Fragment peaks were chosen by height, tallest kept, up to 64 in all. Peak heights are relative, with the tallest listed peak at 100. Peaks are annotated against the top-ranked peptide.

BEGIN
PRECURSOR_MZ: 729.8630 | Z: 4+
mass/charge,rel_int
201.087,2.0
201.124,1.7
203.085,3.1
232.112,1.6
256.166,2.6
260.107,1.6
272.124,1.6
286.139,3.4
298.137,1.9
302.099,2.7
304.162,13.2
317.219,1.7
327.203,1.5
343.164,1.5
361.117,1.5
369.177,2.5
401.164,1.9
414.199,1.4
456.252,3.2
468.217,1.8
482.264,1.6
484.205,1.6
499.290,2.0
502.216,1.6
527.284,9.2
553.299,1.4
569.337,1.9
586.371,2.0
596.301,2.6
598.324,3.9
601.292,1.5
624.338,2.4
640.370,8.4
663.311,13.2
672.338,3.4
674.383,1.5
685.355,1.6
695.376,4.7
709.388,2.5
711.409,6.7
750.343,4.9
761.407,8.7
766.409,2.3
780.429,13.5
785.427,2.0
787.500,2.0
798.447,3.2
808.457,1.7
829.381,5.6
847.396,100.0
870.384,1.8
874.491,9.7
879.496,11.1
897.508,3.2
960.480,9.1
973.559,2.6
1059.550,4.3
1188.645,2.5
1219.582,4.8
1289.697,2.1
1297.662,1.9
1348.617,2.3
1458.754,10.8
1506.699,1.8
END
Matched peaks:
304.16	y2 +ER
663.31	y5 +PFD
750.34	y6 +S
847.40	y7 +P
960.48	y8 +I
1059.55	y9 +V
1219.58	y10 +C(+57.02)
1348.62	y11 +E
1506.70	y13 +SA
256.17	b3 +LAA
327.20	b4 +A
456.25	b5 +E
527.28	b6 +A
640.37	b7 +L
711.41	b8 +A
897.51	b10 +SV
1297.66	b14
829.38	y7-H2O
601.29	y10-H2O^2
780.43	b9-H2O
879.50	b10-H2O
499.29	a6
201.09	AE internal
201.12	LS internal
232.11	C(+57.02)V-CO internal
260.11	C(+57.02)V internal
272.12	AAE internal
286.14	VAD internal
302.10	ADD internal
343.16	AAAE internal
361.12	AEC(+57.02) internal
Leading candidate: LAAAEALASVVADDLSAEC(+57.02)VIPSPFDER
How sure: firm
Formula: C126H202N32O45S; Calculated monoisotopic mass: 2915.4223 Da; Matched intensity: 72%; Backbone bonds with an ion: 17 of 27; Organism: Streptomyces rimosus

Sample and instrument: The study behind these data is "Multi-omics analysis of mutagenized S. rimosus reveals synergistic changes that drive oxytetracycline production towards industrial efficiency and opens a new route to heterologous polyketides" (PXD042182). Material from Streptomyces rimosus subsp. rimosus was analysed. Sample details: material: cells. The protein sample was treated with trypsin for digestion. For these measurements the instrument was Q Exactive HF. The peak lists were processed by MaxQuant, which moves fragments of known charge to their 1+ m/z.